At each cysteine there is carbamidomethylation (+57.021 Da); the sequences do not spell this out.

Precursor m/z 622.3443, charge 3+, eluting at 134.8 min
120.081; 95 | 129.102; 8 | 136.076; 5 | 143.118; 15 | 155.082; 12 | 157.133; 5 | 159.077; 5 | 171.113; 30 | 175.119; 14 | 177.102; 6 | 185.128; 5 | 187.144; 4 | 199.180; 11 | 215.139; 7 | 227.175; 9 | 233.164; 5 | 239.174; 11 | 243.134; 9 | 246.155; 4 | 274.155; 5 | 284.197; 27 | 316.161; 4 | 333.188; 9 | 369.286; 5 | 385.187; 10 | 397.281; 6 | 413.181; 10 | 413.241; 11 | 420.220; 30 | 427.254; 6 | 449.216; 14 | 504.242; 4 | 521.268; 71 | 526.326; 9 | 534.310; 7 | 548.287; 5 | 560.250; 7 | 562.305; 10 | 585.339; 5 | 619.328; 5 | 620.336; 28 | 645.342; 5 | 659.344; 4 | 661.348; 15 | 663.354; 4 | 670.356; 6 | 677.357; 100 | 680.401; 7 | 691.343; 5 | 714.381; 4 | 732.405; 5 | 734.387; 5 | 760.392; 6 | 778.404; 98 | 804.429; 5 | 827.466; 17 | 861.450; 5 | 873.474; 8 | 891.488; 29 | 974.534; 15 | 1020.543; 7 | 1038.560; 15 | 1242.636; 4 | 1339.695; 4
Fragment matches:
| m/z | ion |
|---|---|
| 175.119 | y1+ |
| 246.155 | y2+ |
| 333.188 | y3+ |
| 420.220 | y4+ |
| 521.268 | y5+ |
| 620.336 | y6+ |
| 677.357 | y7+ |
| 778.404 | y8+ |
| 891.488 | y9+ |
| 1038.560 | y10+ |
| 1242.636 | y12+ |
| 1339.695 | y13+ |
| 670.356 | y13++ |
| 171.113 | b2+ |
| 284.197 | b3+ |
| 397.281 | b4+ |
| 526.326 | b5+ |
| 680.401 | b7+ |
| 827.466 | b8+ |
| 974.534 | b9+ |
| 316.161 | y3-NH3+ |
| 504.242 | y5-NH3+ |
| 659.344 | y7-H2O+ |
| 760.392 | y8-H2O+ |
| 873.474 | y9-H2O+ |
| 1020.543 | y10-H2O+ |
| 661.348 | y13-H2O++ |
| 143.118 | a2+ |
| 369.286 | a4+ |
| 155.082 | int. PG |
| 157.133 | int. AI-CO |
| 159.077 | int. TG |
| 185.128 | int. AI |
| 187.144 | int. LT-CO |
| 199.180 | int. II-CO |
| 215.139 | int. LT |
| 227.175 | int. II |
| 243.134 | int. IE |
| 427.254 | int. AIIE |
| 449.216 | int. PGFF |
| 562.305 | int. PGFFL |
| 663.354 | int. PGFFLT |
| 120.081 | Imm-F |
Candidate: VAIIEPGFFLTGVTSSAR [99%]
Elemental formula: C86H137N21O25
Monoisotopic mass: 1864.0094 Da
Intensity explained: 86%
Backbone bonds with an ion: 16 of 17
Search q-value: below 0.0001
Observed mass: 1864.011 Da
Order taken from the database: V1-A2

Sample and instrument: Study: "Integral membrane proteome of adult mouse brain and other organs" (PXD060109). Organism of origin: Mus musculus. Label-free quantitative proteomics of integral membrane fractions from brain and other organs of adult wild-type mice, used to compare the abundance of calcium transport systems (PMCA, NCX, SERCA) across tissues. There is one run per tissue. The sample: genotype: wild type; material: kidney; extract: integral membrane fraction (carbonate-extracted); time: adult. Proteins were proteolysed with trypsin.